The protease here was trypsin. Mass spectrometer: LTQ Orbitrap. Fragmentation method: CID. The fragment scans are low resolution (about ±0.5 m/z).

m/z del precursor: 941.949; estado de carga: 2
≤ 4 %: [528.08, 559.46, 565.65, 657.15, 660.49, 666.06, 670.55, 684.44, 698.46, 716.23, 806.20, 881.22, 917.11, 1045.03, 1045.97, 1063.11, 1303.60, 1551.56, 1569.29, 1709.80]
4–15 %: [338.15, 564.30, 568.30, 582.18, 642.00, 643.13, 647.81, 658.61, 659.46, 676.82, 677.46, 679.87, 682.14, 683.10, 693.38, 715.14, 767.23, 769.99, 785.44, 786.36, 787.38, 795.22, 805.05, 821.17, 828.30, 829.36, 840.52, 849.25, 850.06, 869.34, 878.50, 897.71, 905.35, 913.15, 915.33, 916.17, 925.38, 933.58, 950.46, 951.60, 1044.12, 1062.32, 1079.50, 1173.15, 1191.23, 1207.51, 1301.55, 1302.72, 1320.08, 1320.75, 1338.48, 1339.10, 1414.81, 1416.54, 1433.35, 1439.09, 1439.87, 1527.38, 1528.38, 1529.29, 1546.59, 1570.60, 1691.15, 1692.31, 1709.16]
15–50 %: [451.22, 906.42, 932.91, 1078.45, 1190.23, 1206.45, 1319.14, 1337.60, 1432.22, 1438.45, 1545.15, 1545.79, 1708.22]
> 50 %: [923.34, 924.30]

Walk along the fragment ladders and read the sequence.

Precursor m/z 941.949, charge 2+, neutral mass 1881.883 Da.

We read the y series from the C-terminus, starting from water plus a proton (19.018):
y2 338.15: +319.13 = a gap that could be R + Y
y3 451.22: +113.07 = L/I
y4 564.30: +113.08 = L/I
y5 693.38: +129.08 = E
y6 821.17: +127.79 = K/Q
y7 950.46: +129.29 = E
y8 1078.45: +127.99 = K/Q
y9 1206.45: +128.00 = K/Q
y10 1337.60: +131.15 = M
y11 1438.45: +100.85 = T
From the final y ion to the full peptide (MH+): 444.44 = a gap, not read here

Start at 1.007 (a proton) and follow the b series from the N-terminus:
b? 805.05: +804.04 = a gap, not read here
b? 1062.32: +257.27 = a gap that could be A + W, or C(+57.02) + P, or E + K/Q, or R + T
b? 1190.23: +127.91 = K/Q
b? 1319.14: +128.91 = E
b? 1432.22: +113.08 = L/I
From the last b ion up to MH+ less water: 432.66 = a gap, not read here

From these steps alone: [444.44]TM(K/Q)(K/Q)E(K/Q)ELL[319.13]. Any L could be I.

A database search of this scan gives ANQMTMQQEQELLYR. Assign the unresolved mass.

444.44: ANQM, 444.179 by calculation
319.13: YR, 319.164 by calculation
The whole peptide comes to 1881.871 Da, against 1881.883 measured.

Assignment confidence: 0.99
Fragment assignments:
338.15	y2
451.22	y3
564.30	y4
693.38	y5
821.17	y6
950.46	y7
1078.45	y8
1206.45	y9
1337.60	y10
1438.45	y11
785.44	y12²⁺
849.25	y13²⁺
906.42	y14²⁺
805.05	b7
1062.32	b9
1190.23	b10
1319.14	b11
1432.22	b12
1551.56	y12-H2O
528.08	b5-H2O
915.33	b8-H2O
916.17	b8-NH3
1044.12	b9-H2O
1173.15	b10-NH3
1527.38	b13-H2O
1528.38	b13-NH3
932.91	p-H2O²⁺
806.20	b7 13C
917.11	b8-NH3 13C
951.60	y7 13C
1045.03	b9-H2O 13C
1079.50	y8 13C
1191.23	b10 13C
1207.51	y9 13C
1320.08	b11 13C
1338.48	y10 13C
1433.35	b12 13C
1529.29	b13-NH3 13C